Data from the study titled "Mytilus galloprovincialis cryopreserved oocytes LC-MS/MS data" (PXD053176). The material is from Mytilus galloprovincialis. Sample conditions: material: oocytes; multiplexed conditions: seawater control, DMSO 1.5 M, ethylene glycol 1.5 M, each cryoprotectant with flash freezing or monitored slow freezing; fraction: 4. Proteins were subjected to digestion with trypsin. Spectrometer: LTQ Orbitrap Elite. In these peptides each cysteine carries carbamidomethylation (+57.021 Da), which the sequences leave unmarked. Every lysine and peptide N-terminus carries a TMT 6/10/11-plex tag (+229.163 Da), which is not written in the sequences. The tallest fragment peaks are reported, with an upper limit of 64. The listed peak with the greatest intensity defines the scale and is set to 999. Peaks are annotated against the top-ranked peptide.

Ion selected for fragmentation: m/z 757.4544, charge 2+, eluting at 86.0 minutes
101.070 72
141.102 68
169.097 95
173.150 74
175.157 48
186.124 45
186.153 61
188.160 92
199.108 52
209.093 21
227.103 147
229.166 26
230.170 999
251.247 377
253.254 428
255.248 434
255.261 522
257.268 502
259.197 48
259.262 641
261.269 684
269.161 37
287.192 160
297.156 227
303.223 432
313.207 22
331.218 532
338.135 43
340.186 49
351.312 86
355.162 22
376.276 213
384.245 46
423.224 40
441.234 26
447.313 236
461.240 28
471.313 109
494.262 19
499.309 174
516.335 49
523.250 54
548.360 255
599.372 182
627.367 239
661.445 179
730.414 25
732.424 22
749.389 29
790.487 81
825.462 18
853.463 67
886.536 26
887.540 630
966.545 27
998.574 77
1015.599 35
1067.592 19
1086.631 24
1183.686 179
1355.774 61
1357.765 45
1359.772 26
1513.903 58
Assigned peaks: 376.276 y1 | 447.313 y2 | 548.360 y3 | 661.445 y4 | 790.487 y5 | 887.540 y6 | 1015.599 y7 | 1086.631 y8 | 1183.686 y9 | 331.218 b1 | 499.309 b3 | 627.367 b4 | 853.463 b6 | 966.545 b7 | 1067.592 b8 | 998.574 y7-NH3 | 303.223 a1 | 471.313 a3 | 599.372 a4 | 825.462 a6 | 1513.903 prec | 297.156 internal PAQ | 340.186 internal PEL | 355.162 internal QPE | 441.234 internal PELT | 523.250 internal PAQPE | 101.070 immonium Q | 230.170 whole tag
Putative peptide: TPAQPELTAK
Confidence in the match: 99%
Modified residues: only the fixed ones
Monoisotopic mass: 1512.8917 Da
Precursor mass error: +1.7 ppm
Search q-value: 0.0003
Protein match: Alkylglycerone-phosphate synthase (MGAL_10B028680, A0A8B6D7H3)
Protein positions: 104-113
Organism: Mytilus galloprovincialis
Order taken from the database: none